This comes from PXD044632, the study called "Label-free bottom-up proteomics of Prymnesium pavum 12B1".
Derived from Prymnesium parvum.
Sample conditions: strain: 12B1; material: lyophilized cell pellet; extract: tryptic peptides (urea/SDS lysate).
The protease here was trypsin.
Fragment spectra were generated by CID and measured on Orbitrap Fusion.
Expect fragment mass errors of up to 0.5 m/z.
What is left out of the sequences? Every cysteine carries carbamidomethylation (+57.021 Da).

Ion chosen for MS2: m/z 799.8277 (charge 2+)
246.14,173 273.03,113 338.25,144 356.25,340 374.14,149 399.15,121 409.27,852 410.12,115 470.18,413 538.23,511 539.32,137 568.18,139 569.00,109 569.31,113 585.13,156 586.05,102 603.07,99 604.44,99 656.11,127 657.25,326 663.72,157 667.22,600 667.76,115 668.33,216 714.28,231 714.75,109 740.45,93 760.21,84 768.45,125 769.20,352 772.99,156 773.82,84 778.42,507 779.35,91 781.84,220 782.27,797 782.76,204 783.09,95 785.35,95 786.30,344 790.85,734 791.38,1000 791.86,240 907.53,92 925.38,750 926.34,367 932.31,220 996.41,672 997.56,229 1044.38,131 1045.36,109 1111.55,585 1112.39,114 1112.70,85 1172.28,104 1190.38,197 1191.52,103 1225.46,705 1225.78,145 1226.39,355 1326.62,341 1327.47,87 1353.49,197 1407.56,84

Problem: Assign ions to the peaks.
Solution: 246.14 y2, 409.27 y3, 538.23 y4, 667.22 y5, 925.38 y7, 996.41 y8, 1111.55 y9, 1225.46 y10, 1326.62 y11, 663.72 y11++, 714.28 y12++, 273.03 b3, 374.14 b4, 932.31 b9, 1190.38 b11, 1353.49 b12, 470.18 b5-H2O, 585.13 b6-H2O, 657.25 b7-NH3, 785.35 b8-H2O, 786.30 b8-NH3, 1044.38 b10-NH3, 1407.56 b13-NH3, 790.85 p-H2O++, 410.12 y3 isotope, 539.32 y4 isotope, 926.34 y7 isotope, 997.56 y8 isotope, 1045.36 b10-NH3 isotope, 1112.39 y9 isotope, 1191.52 b11 isotope, 1327.47 y11 isotope

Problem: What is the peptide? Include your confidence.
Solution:
1) GNTTNDAEEEEYAR (0.99)

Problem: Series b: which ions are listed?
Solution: b3, b4, b9, b11 and b12.